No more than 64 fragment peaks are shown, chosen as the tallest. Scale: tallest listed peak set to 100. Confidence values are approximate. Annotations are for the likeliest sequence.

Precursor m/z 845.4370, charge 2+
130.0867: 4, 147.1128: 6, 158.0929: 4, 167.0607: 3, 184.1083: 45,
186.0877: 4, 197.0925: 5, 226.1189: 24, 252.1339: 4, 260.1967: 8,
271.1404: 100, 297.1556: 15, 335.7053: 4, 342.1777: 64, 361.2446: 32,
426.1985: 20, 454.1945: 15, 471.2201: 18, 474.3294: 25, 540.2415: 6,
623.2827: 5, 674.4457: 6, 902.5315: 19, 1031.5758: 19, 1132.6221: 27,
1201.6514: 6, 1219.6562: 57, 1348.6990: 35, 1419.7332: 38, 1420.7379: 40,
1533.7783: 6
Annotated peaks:
| m/z | ion |
|---|---|
| 147.1128 | y1 +K |
| 260.1967 | y2 +I |
| 361.2446 | y3 +T |
| 474.3294 | y4 +L |
| 674.4457 | y6 +SL |
| 902.5315 | y8 +NN |
| 1031.5758 | y9 +E |
| 1132.6221 | y10 +T |
| 1219.6562 | y11 +S |
| 1348.6990 | y12 +E |
| 1419.7332 | y13 +A |
| 1533.7783 | y14 +N |
| 271.1404 | b2 +(cam)-VN |
| 342.1777 | b3 +A |
| 471.2201 | b4 +E |
| 130.0867 | y1-NH3 |
| 1201.6514 | y11-H2O |
| 454.1945 | b4-NH3 |
| 540.2415 | b5-H2O |
| 158.0929 | internal NA-CO |
| 186.0877 | internal NA |
| 1420.7379 | y13 13C |
Possible peptides:
1) (cam)-VNAESTENNSLLTIK (confidence 0.75)
2) something else (confidence 0.25)

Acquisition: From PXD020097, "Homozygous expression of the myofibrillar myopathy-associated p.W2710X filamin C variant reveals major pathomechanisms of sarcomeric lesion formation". Taxon: Mus musculus. Sample details: material: soleus muscle fiber sarcoplasm, laser-microdissected; extract: tryptic digest. Enzymatic digestion was performed using trypsin. Measurements were performed with Q Exactive as the instrument.